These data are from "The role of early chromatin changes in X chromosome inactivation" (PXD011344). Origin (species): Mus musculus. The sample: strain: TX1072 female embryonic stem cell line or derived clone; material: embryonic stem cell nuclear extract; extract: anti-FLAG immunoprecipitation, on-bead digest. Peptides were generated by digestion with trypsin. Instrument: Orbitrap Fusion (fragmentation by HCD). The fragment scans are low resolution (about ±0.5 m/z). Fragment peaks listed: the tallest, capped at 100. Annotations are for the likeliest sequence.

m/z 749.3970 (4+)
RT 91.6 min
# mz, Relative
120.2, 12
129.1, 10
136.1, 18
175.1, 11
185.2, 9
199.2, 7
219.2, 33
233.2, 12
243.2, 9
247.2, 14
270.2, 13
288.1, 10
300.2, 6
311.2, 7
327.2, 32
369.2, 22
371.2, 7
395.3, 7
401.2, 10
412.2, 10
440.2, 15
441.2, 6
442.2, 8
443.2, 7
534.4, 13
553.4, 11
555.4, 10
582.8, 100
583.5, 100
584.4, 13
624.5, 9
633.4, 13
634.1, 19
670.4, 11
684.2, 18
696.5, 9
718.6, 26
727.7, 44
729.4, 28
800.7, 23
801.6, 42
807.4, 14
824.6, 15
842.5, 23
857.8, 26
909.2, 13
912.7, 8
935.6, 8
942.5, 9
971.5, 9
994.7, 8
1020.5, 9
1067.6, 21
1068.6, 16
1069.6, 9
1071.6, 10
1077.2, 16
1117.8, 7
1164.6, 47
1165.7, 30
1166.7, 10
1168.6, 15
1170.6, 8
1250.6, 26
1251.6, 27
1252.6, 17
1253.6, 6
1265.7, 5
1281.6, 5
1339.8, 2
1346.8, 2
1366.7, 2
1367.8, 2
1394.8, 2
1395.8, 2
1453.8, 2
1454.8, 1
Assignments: 120.2: immonium F | 136.1: immonium Y | 175.1: y_1 or b_2 | 185.2: y_3^2 | 270.2: b_3-H2O | 288.1: b_3 | 369.2: y_3 | 401.2: b_4 | 534.4: y_9^2 or y_14^3 | 582.8: y_10^2 | 583.5: y_5 | 584.4: y_5 M+1 | 633.4: y_11^2 | 670.4: y_6 | 718.6: y_19^3 or y_13-H2O^2 | 727.7: y_13^2 | 729.4: b_7 | 807.4: y_7 | 824.6: b_8-H2O | 842.5: b_8 | 857.8: y_15^2 | 971.5: y_17^2 | 1067.6: y_9 | 1068.6: y_9 M+1 | 1077.2: y_19^2 | 1164.6: y_10 | 1165.7: y_10 M+1 | 1168.6: b_11 | 1265.7: y_11 | 1281.6: b_12 | 1366.7: y_12 | 1367.8: y_12 M+1 | 1394.8: b_13 | 1395.8: b_13 M+1 | 1453.8: y_13 | 1454.8: y_13 M+1
Peptide candidates: {"SSILEQALPNDILFSTTPPYHSTLPPR": "very strong, 99%"}
Error: +3.0 ppm | Share of listed intensity explained: 58% | Backbone bonds with an ion: 17 of 26 | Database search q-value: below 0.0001 | From protein: Signal-induced proliferation-associated 1-like protein 2 (Sipa1l2, Q80TE4) | Residues whose order the peaks leave open: S1-I3, E5-A7, P9-N10, P19-Y20, T23-L24, P25-R27